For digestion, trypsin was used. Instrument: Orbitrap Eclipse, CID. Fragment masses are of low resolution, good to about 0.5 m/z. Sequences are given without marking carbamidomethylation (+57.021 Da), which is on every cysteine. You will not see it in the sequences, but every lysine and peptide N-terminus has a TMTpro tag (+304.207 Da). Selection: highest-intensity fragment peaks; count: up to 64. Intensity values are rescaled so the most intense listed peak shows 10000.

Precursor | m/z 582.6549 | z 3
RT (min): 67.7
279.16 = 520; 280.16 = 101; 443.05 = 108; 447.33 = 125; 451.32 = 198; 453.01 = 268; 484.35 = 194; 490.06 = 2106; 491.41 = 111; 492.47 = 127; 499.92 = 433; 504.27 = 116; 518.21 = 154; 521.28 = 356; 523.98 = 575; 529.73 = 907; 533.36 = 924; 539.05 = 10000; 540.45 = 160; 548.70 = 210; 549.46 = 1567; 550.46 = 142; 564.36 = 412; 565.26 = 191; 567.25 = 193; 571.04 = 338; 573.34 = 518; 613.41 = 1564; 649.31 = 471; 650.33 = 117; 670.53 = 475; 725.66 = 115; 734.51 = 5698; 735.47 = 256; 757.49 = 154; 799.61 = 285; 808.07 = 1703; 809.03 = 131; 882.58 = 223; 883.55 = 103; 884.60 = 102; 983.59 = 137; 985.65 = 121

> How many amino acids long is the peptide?
The peptide has 12 residues.

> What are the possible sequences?
SHVEQLVQNQFI [0.99]

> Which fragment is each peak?
279.16 is y2; 499.92 is b6^2; 521.28 is y4; 549.46 is b7^2; 613.41 is b8^2; 649.31 is y5; 650.33 is y5+i; 670.53 is b9^2; 734.51 is b10^2; 808.07 is b11^2

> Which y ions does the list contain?
y2, y4 and y5.

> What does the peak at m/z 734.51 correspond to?
m/z 734.51 is due to b10^2, that is, the first 10 residues (SHVEQLVQNQ), charge 2+.

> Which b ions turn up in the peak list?
b6, b7, b8, b9, b10 and b11.